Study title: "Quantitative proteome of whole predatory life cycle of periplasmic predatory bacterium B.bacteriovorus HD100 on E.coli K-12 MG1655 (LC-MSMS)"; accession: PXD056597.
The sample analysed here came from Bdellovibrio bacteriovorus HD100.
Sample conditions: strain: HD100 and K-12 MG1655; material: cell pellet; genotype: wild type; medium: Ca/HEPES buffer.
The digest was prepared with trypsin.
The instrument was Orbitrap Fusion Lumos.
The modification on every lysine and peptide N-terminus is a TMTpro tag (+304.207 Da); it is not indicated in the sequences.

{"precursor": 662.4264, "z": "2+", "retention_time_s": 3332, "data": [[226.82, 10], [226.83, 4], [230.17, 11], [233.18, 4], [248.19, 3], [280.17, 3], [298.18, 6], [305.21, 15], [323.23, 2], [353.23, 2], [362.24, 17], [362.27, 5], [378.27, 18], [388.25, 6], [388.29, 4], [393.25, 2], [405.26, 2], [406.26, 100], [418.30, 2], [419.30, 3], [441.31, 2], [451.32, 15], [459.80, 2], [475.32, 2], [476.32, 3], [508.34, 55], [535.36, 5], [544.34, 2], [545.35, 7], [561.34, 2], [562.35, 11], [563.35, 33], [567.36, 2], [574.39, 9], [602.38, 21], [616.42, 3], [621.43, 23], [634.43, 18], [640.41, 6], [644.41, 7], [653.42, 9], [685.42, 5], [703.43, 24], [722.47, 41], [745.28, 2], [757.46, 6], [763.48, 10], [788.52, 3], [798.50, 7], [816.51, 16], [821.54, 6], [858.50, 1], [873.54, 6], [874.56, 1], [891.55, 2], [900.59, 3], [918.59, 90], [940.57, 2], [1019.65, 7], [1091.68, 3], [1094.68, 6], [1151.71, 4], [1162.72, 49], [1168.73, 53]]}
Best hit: TPVTIGK (prob. 99%)
Molecular formula: C48[13C]14H108N10[15N]4O16 | Monoisotopic mass: 1322.8419 Da | Error: -2.7 ppm | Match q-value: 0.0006 | From protein: Uncharacterized protein (Bd2379, Q6MKK9) | Location: 92-98 | Observed mass: 1322.838 Da
Identified fragments:
* 406.26 = b1
* 918.59 = y6
* 508.34 = y2
* 722.47 = y4
* 703.43 = b4
* 621.43 = y3
* 602.38 = b3
* 378.27 = a1
* 816.51 = b5
* 451.32 = y1
* 305.21 = whole tag
* 574.39 = a3
* 653.42 = precursor-H2O(2+)
* 798.50 = b5-H2O
* 298.18 = int. PVT
* 873.54 = b6
* 821.54 = y5
* 685.42 = b4-H2O
* 788.52 = a5
* 900.59 = y6-H2O
* 280.17 = int. PVT-H2O
* 353.23 = y4-NH3(2+)
* 459.80 = y6(2+)
* 475.32 = a2